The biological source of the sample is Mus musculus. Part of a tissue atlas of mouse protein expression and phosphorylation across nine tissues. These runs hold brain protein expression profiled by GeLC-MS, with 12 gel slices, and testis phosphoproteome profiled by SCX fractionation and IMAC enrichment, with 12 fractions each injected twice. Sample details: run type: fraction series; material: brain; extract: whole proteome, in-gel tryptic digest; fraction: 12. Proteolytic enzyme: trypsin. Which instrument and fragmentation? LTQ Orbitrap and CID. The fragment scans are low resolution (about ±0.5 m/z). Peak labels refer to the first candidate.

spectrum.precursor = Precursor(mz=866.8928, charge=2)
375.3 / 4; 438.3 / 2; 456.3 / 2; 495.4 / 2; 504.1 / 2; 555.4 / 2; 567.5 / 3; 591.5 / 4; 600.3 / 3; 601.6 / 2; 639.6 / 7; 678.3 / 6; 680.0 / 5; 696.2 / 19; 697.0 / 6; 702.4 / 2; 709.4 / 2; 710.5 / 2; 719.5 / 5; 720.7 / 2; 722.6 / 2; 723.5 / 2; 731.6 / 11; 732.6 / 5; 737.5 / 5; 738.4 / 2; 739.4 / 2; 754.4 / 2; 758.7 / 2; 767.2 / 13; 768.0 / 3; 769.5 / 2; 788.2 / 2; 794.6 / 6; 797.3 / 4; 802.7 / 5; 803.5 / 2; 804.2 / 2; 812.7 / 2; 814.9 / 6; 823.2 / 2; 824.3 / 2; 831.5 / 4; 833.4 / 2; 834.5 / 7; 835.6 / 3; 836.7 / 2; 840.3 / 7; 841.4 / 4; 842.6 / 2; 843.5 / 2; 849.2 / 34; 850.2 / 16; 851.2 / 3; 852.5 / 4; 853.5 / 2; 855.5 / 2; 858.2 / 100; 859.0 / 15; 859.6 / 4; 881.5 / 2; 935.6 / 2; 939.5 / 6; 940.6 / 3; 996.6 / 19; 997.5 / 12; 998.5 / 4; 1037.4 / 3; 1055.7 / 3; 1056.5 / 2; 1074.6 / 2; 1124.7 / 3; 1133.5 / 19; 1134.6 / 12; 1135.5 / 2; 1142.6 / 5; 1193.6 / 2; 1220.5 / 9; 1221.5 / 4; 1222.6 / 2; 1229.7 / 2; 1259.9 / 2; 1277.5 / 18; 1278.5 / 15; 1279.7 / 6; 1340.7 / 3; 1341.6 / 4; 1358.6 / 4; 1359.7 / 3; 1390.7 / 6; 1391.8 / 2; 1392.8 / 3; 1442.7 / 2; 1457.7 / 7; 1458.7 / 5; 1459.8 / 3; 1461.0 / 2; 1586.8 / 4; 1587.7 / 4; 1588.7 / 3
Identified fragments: 858.2 p-H2O^2, 996.6 y9, 1133.5 y10, 696.2 y13^2, 1277.5 y12, 1278.5 y12 13C, 767.2 y15^2, 997.5 y9 13C, 1134.6 y10 13C, 731.6 y14^2, 1220.5 y11, 1457.7 b15, 834.5 y7-H2O, 678.3 y6, 939.5 y8, 794.6 b9, 1390.7 y13, 1458.7 b15 13C, 719.5 b8-H2O, 737.5 b8, 1142.6 b12, 1358.6 b14, 852.5 y7, 1221.5 y11 13C, 375.3 y3, 591.5 y5, 600.3 b7, 940.6 y8 13C, 1037.4 b11-H2O, 567.5 y10^2, 1340.7 b14-H2O, 1359.7 b14 13C, 1124.7 b12-H2O, 738.4 b8 13C, 456.3 b5, 1229.7 b13, 1391.8 y13 13C, 853.5 y7 13C
Top candidate: EAAALGSHGSC(+71.04)SSEVEK
Confidence: highly likely, 90%
Elemental formula: C69H113N21O29S; Calculated monoisotopic mass: 1731.7734 Da; Precursor mass error: -1.3 ppm; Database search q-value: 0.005; Source protein: V-type proton ATPase subunit G 1 (Atp6v1g1, Q9CR51); Residues: 59-75; Observed mass: 1731.771 Da; Stretches of unproven order: E1-A2, E16-K17